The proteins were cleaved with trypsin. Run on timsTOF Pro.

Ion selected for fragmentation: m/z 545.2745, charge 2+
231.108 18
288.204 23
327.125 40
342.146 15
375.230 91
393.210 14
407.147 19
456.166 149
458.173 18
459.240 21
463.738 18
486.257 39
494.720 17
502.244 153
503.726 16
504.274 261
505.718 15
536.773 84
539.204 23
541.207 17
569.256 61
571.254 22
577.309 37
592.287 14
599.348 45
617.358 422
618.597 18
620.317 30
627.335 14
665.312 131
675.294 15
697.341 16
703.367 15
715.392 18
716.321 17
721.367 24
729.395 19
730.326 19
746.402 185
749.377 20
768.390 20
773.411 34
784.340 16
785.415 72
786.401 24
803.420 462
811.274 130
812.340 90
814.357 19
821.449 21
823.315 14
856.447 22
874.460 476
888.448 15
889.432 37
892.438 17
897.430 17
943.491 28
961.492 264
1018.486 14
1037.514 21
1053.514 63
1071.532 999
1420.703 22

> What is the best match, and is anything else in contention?
QSAGELESLR (firm)

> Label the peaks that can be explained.
mz,ion
288.204,y2 +LR
375.230,y3 +S
504.274,y4 +E
617.358,y5 +L
746.402,y6 +E
803.420,y7 +G
874.460,y8 +A
961.492,y9 +S
599.348,y5-H2O
785.415,y7-H2O
786.401,y7-NH3
393.210,y7-H2O 2+
856.447,y8-H2O
943.491,y9-H2O
327.125,b4-NH3
456.166,b5-NH3
569.256,b6-NH3
784.340,b8-H2O
897.430,b9-H2O

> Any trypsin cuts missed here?
No.

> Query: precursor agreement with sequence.
The m/z should be 545.2804 in theory, so the error is -10.8 ppm.